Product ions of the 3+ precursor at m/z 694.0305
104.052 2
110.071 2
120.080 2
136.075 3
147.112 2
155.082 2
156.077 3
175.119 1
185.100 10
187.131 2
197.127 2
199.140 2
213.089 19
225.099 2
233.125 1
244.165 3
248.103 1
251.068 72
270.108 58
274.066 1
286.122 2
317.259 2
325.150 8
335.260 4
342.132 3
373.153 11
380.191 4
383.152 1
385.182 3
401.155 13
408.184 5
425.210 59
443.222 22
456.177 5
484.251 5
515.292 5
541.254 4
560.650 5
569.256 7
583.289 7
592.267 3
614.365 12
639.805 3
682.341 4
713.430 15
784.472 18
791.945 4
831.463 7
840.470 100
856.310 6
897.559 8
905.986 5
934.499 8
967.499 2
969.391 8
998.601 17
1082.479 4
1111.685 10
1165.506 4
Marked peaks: y1 147.112; y2 244.165; y4 515.292; y5 614.365; y6 713.430; y7 784.472; y8 897.559; y9 998.601; y10 1111.685; y14^2 791.945; y15^2 840.470; y16^2 905.986; y17^2 934.499; b2 213.089; b3 270.108; b4 401.155; b8 856.310; b9 969.391; b10 1082.479; b18^2 967.499; y15-H2O^2 831.463; b11-H2O 1165.506; a4 373.153; internal PG 155.082; internal PGM 286.122; internal PED 342.132; internal PEDNI 569.256; internal PEDNIL 682.341; imm. M 104.052
Top candidate: DPGMPEDNILTLAVVN(deam)RPK
Reliability: 98%
Competing matches: none
Molecular formula: C90H150N24O30S; Matched intensity: 60%; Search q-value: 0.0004; Protein match: Venom allergen/ancylostoma secreted protein-like 3 isoform 1 (G4XWX0); Protein positions: 362-380; Protein's organism: Heligmosomoides polygyrus; Neutral mass: 2079.070 Da; Stretches of unproven order: D1-P2, E6-N8, N16-R17

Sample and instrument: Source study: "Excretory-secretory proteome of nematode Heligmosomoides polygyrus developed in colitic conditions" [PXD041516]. Sample: Heligmosomoides polygyrus bakeri. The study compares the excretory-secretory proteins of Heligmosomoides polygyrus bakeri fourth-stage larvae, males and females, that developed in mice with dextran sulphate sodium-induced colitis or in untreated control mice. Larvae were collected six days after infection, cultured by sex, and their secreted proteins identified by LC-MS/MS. Experimental condition: material: excretory-secretory products; time: L4 stage (6 days post infection). The enzyme used for digestion was trypsin. Instrument for these spectra: LTQ Orbitrap Elite.